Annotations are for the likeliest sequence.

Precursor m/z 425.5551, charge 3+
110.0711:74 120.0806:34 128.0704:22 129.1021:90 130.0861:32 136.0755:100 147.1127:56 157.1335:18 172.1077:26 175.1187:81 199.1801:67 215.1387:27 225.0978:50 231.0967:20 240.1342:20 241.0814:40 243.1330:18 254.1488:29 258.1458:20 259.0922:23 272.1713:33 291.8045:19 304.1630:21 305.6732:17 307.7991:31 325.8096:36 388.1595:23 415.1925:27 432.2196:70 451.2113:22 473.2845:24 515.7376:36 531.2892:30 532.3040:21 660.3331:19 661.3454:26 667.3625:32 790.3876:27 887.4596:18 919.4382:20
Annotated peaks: 147.11 = y1+ +K | 532.30 = y4+ +EKQ | 661.35 = y5+ +E | 790.39 = y6+ +E | 129.10 = y1-H2O+ | 130.09 = y1-NH3+ | 258.15 = y2-NH3+ | 451.21 = y7-H2O++ | 515.74 = y8-H2O++ | 199.18 = a2+
Possible peptides:
1) LIEEEEEKQK (confidence 99%)
Modifications: none
Formula: C54H91N13O22
Precursor mass error: +2.6 ppm
Matched intensity: 28%
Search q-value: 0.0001
From protein: Nucleolar protein 10 (Nol10, Q5RJG1)
Location: 457-466
Protein's organism: Mus musculus
Measured neutral mass: 1273.643 Da
Residues whose order the peaks leave open: L1-E4, E7-Q9

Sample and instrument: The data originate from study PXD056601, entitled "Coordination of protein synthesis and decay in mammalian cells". Source organism: Mus musculus. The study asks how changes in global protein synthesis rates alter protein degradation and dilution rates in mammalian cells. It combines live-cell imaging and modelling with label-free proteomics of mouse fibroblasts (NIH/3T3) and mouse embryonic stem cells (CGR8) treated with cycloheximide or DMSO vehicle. Proteolysis was carried out with trypsin. Fragment spectra were generated by HCD and measured on Orbitrap Exploris 480.